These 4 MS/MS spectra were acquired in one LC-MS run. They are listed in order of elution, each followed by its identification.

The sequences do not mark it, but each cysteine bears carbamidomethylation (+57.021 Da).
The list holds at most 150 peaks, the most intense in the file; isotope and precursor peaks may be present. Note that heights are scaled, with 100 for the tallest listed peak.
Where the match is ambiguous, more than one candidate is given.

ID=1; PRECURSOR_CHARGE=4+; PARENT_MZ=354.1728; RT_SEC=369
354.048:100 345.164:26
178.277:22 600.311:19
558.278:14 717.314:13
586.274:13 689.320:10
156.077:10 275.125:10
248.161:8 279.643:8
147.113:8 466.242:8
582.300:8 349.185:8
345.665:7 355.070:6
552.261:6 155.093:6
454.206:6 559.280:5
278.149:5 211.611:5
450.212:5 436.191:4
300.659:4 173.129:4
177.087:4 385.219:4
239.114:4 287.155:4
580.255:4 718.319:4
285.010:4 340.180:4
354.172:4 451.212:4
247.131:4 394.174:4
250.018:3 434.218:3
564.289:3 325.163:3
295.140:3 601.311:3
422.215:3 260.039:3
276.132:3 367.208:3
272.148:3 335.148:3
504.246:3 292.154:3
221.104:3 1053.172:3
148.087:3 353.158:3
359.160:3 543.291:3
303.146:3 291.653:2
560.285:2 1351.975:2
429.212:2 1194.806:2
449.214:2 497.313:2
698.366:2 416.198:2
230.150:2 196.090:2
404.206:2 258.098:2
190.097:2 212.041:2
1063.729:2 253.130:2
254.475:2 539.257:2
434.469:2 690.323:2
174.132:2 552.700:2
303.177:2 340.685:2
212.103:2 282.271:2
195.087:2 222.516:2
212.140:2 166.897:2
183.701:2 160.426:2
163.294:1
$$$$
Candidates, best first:
  MYREHPGGTHTK - 99%
Annotation:
| m/z | ion |
|---|---|
| 147.11 | y1 |
| 248.16 | y2 |
| 385.22 | y3 |
| 543.29 | y5 |
| 272.15 | y5++ |
| 600.31 | y6 |
| 300.66 | y6++ |
| 349.19 | y7++ |
| 580.26 | b4 |
| 717.31 | b5 |
| 359.16 | b5++ |
| 230.15 | y2-H2O |
| 367.21 | y3-H2O |
| 582.30 | y6-H2O |
| 291.65 | y6-H2O++ |
| 340.18 | y7-H2O++ |
| 552.26 | a4 |
| 689.32 | a5 |
| 354.17 | parent++++ |
| 212.10 | internal PGG |
| 353.16 | internal GGTH |
| 449.21 | internal YRE |
| 450.21 | internal PGGTH |
| 586.27 | internal YREH |
| 340.69 | y7-H2O++ 13C |
| 601.31 | y6 13C |
| 690.32 | a5 13C |
| 718.32 | b5 13C |

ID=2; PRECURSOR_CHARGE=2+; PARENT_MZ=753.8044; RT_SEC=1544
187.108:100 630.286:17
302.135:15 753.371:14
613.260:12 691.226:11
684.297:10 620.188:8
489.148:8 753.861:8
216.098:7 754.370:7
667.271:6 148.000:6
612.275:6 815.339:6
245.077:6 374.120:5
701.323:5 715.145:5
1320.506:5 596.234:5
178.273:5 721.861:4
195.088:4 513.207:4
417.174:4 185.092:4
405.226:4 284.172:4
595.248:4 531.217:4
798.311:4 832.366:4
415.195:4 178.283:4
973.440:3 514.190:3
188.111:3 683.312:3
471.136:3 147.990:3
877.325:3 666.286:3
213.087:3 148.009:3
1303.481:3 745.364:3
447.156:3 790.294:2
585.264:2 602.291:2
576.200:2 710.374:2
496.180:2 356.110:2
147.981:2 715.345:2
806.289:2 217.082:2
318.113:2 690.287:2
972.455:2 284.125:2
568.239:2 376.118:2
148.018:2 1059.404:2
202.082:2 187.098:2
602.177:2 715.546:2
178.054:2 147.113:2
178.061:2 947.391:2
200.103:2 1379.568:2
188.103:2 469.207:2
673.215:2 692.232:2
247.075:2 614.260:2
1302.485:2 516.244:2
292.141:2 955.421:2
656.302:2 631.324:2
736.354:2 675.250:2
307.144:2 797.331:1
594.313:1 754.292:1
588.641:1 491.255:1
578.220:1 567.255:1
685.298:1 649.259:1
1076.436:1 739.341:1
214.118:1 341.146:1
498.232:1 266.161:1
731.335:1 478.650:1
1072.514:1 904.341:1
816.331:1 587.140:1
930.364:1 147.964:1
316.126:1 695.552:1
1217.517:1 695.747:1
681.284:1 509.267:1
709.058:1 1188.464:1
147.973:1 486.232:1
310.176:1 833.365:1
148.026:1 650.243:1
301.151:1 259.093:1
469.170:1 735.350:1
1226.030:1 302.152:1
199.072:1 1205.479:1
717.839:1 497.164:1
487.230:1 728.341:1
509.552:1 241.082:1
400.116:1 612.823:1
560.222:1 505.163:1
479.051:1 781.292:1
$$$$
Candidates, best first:
  NTNSNVAMDEEDPA - 99%
Annotation:
| m/z | ion |
|---|---|
| 187.11 | y2 |
| 302.14 | y3 |
| 560.22 | y5 |
| 675.25 | y6 |
| 806.29 | y7 |
| 877.33 | y8 |
| 216.10 | b2 |
| 417.17 | b4 |
| 531.22 | b5 |
| 630.29 | b6 |
| 701.32 | b7 |
| 832.37 | b8 |
| 947.39 | b9 |
| 1076.44 | b10 |
| 1205.48 | b11 |
| 1320.51 | b12 |
| 284.13 | y3-H2O |
| 199.07 | b2-NH3 |
| 513.21 | b5-H2O |
| 514.19 | b5-NH3 |
| 612.28 | b6-H2O |
| 613.26 | b6-NH3 |
| 683.31 | b7-H2O |
| 684.30 | b7-NH3 |
| 815.34 | b8-NH3 |
| 930.36 | b9-NH3 |
| 1059.40 | b10-NH3 |
| 1302.49 | b12-H2O |
| 1303.48 | b12-NH3 |
| 602.29 | a6 |
| 185.09 | internal DP-CO |
| 202.08 | internal NS |
| 213.09 | internal DP |
| 214.12 | internal NV |
| 217.08 | internal DE-CO |
| 241.08 | internal EE-H2O |
| 245.08 | internal DE |
| 247.08 | internal MD |
| 259.09 | internal EE |
| 301.15 | internal SNV |
| 302.15 | internal VAM |
| 316.13 | internal NSN |
| 318.11 | internal AMD |
| 356.11 | internal DEE-H2O |
| 374.12 | internal DEE |
| 376.12 | internal MDE |
| 415.20 | internal NSNV |
| 447.16 | internal AMDE |
| 489.15 | internal DEED |
| 505.16 | internal MDEE |
| 188.11 | y2 13C |
| 614.26 | b6-NH3 13C |
| 685.30 | b7-NH3 13C |
| 833.37 | b8 13C |

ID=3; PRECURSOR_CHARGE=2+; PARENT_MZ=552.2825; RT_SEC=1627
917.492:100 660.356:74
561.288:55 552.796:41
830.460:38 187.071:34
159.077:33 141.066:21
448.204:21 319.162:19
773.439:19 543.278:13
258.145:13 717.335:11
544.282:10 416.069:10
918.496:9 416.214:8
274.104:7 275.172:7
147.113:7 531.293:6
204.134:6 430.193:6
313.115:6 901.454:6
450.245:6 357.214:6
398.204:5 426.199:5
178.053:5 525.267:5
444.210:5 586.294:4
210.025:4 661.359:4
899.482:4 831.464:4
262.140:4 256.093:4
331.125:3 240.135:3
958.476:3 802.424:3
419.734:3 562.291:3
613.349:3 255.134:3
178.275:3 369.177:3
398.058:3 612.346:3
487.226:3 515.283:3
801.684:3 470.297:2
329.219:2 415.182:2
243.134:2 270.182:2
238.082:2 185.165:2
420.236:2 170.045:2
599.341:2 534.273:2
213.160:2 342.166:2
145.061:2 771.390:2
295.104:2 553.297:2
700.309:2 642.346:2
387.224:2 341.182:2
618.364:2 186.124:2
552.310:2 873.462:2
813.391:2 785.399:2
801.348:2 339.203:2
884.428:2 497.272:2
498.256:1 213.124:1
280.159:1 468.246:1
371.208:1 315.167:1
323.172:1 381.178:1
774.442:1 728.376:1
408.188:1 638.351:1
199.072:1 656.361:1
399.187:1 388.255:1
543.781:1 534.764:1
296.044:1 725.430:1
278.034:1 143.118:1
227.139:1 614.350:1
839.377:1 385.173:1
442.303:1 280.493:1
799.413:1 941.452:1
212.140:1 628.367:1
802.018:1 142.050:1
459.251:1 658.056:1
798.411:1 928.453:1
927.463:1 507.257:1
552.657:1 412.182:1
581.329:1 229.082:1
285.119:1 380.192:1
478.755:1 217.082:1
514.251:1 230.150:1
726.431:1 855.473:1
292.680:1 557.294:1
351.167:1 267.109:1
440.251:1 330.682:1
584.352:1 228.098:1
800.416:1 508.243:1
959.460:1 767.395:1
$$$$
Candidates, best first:
  GESGLVLEGDK - 99%
Annotation:
| m/z | ion |
|---|---|
| 147.11 | y1 |
| 262.14 | y2 |
| 319.16 | y3 |
| 448.20 | y4 |
| 561.29 | y5 |
| 660.36 | y6 |
| 330.68 | y6++ |
| 773.44 | y7 |
| 387.22 | y7++ |
| 830.46 | y8 |
| 917.49 | y9 |
| 459.25 | y9++ |
| 187.07 | b2 |
| 274.10 | b3 |
| 331.13 | b4 |
| 444.21 | b5 |
| 543.28 | b6 |
| 656.36 | b7 |
| 785.40 | b8 |
| 430.19 | y4-H2O |
| 642.35 | y6-H2O |
| 899.48 | y9-H2O |
| 450.25 | y9-H2O++ |
| 256.09 | b3-H2O |
| 313.12 | b4-H2O |
| 426.20 | b5-H2O |
| 525.27 | b6-H2O |
| 638.35 | b7-H2O |
| 767.40 | b8-H2O |
| 159.08 | a2 |
| 416.21 | a5 |
| 515.28 | a6 |
| 628.37 | a7 |
| 145.06 | internal SG |
| 185.17 | internal LV-CO |
| 199.07 | internal ES-H2O |
| 213.16 | internal LV |
| 217.08 | internal ES |
| 240.14 | internal SGL-H2O |
| 243.13 | internal LE |
| 258.15 | internal SGL |
| 270.18 | internal GLV |
| 357.21 | internal SGLV |
| 415.18 | internal LEGD |
| 544.28 | b6 13C |
| 562.29 | y5 13C |
| 661.36 | y6 13C |
| 774.44 | y7 13C |
| 831.46 | y8 13C |
| 918.50 | y9 13C |

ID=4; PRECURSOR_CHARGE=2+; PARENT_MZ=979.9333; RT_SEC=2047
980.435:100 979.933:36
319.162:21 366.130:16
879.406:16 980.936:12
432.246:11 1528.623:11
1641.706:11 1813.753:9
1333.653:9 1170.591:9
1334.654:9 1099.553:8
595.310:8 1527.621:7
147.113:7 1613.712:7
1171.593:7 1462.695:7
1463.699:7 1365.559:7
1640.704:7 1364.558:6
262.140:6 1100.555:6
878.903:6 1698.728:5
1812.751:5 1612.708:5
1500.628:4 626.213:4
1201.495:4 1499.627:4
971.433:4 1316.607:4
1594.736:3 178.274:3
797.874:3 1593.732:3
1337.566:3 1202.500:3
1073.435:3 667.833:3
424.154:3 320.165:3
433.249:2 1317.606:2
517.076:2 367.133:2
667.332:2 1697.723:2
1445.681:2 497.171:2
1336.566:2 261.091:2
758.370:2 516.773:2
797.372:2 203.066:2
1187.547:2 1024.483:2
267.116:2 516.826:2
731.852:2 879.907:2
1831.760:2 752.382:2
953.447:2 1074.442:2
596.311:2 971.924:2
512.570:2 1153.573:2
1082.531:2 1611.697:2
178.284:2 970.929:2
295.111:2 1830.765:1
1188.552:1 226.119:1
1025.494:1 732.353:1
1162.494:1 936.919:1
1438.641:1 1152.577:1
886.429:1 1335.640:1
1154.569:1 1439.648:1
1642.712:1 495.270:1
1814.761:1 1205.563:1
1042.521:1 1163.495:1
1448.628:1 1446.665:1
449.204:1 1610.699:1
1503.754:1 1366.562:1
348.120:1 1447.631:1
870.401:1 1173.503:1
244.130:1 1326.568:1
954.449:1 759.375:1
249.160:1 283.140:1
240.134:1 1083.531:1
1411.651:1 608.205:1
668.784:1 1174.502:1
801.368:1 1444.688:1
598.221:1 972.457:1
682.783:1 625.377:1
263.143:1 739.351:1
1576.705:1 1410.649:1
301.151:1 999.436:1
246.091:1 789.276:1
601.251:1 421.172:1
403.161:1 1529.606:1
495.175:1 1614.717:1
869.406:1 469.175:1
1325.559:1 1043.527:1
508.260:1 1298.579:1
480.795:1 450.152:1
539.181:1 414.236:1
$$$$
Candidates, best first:
  SDYMEYAGRQYYLGDK - 99%
Annotation:
| m/z | ion |
|---|---|
| 147.11 | y1 |
| 262.14 | y2 |
| 319.16 | y3 |
| 432.25 | y4 |
| 595.31 | y5 |
| 758.37 | y6 |
| 886.43 | y7 |
| 1099.55 | y9 |
| 1170.59 | y10 |
| 1333.65 | y11 |
| 667.33 | y11++ |
| 1462.70 | y12 |
| 731.85 | y12++ |
| 1593.73 | y13 |
| 797.37 | y13++ |
| 878.90 | y14++ |
| 203.07 | b2 |
| 366.13 | b3 |
| 497.17 | b4 |
| 626.21 | b5 |
| 789.28 | b6 |
| 1073.44 | b9 |
| 1201.50 | b10 |
| 601.25 | b10++ |
| 1364.56 | b11 |
| 682.78 | b11++ |
| 1527.62 | b12 |
| 1640.70 | b13 |
| 1697.72 | b14 |
| 1812.75 | b15 |
| 244.13 | y2-H2O |
| 301.15 | y3-H2O |
| 414.24 | y4-H2O |
| 869.41 | y7-NH3 |
| 1082.53 | y9-NH3 |
| 1152.58 | y10-H2O |
| 1153.57 | y10-NH3 |
| 1444.69 | y12-H2O |
| 1445.68 | y12-NH3 |
| 1576.71 | y13-NH3 |
| 348.12 | b3-H2O |
| 608.21 | b5-H2O |
| 469.18 | a4 |
| 598.22 | a5 |
| 1173.50 | a10 |
| 1336.57 | a11 |
| 1499.63 | a12 |
| 1612.71 | a13 |
| 970.93 | parent-H2O++ |
| 979.93 | parent++ |
| 261.09 | internal ME |
| 267.12 | internal YM-CO |
| 295.11 | internal YM |
| 421.17 | internal EYAG |
| 424.15 | internal YME |
| 449.20 | internal YLGD |
| 539.18 | internal DYME |
| 263.14 | y2 13C |
| 320.17 | y3 13C |
| 367.13 | b3 13C |
| 433.25 | y4 13C |
| 596.31 | y5 13C |
| 667.83 | y11++ 13C |
| 732.35 | y12++ 13C |
| 759.38 | y6 13C |
| 797.87 | y13++ 13C |
| 1074.44 | b9 13C |
| 1083.53 | y9-NH3 13C |
| 1100.56 | y9 13C |
| 1154.57 | y10-NH3 13C |
| 1171.59 | y10 13C |
| 1174.50 | a10 13C |
| 1202.50 | b10 13C |
| 1334.65 | y11 13C |
| 1337.57 | a11 13C |
| 1365.56 | b11 13C |
| 1366.56 | b11 13C2 |
| 1463.70 | y12 13C |
| 1500.63 | a12 13C |
| 1528.62 | b12 13C |
| 1594.74 | y13 13C |
| 1613.71 | a13 13C |
| 1614.72 | a13 13C2 |
| 1641.71 | b13 13C |
| 1642.71 | b13 13C2 |
| 1813.75 | b15 13C |
| 1814.76 | b15 13C2 |

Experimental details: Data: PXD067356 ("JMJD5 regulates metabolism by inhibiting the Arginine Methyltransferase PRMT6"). Species in the dataset: Homo sapiens and Mus musculus. Sample conditions: genotype: JMJD5 wild type. Proteolysis: trypsin. MS/MS on Orbitrap Fusion Lumos, fragmentation by HCD.